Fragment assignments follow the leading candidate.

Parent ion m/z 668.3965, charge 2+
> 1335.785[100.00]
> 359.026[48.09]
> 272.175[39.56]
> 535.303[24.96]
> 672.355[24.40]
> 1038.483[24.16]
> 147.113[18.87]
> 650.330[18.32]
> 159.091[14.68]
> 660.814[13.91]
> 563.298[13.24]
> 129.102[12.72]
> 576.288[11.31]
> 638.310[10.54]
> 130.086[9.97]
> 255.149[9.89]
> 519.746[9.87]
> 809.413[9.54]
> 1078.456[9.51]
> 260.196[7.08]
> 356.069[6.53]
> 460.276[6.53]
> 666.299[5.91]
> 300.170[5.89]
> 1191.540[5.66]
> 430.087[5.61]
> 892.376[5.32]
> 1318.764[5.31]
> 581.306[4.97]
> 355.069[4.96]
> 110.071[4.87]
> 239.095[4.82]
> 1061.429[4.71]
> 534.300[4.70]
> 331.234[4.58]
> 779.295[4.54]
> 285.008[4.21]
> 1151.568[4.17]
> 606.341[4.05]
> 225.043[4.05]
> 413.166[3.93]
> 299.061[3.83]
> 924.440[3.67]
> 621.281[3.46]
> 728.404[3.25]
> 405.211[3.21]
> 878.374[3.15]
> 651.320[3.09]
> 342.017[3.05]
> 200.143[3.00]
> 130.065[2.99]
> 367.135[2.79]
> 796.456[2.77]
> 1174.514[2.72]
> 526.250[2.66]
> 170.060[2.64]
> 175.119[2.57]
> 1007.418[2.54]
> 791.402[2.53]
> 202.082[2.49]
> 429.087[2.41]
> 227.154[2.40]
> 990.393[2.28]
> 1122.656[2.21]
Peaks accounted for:
175.119 y1 +R
1122.656 y9
1335.785 parent
110.071 imm. H
Suggested sequence: GRLEILQIHTR
Estimated confidence: 0.60
Close rivals: something else - 0.40
Neutral mass: 1334.778 Da

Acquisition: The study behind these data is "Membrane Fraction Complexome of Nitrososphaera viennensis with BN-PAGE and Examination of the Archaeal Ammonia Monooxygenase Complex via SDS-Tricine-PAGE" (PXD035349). Derived from Nitrososphaera viennensis EN76. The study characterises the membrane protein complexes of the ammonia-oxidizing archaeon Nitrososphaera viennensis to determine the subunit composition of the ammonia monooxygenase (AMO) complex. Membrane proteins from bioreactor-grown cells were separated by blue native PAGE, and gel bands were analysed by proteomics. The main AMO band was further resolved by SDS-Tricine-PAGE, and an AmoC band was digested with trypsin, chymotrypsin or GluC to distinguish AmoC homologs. Sample details: strain: EN76; material: membrane fraction; medium: freshwater medium with ammonium chloride and pyruvate; setting: continuous bioreactor culture; extract: n-dodecyl-beta-D-maltoside solubilised membrane proteins, gel bands. Digestion protease: trypsin. MS/MS acquired on Q Exactive HF. Peaks come from MaxQuant's processed lists, in which most multiply charged fragments are given as 1+.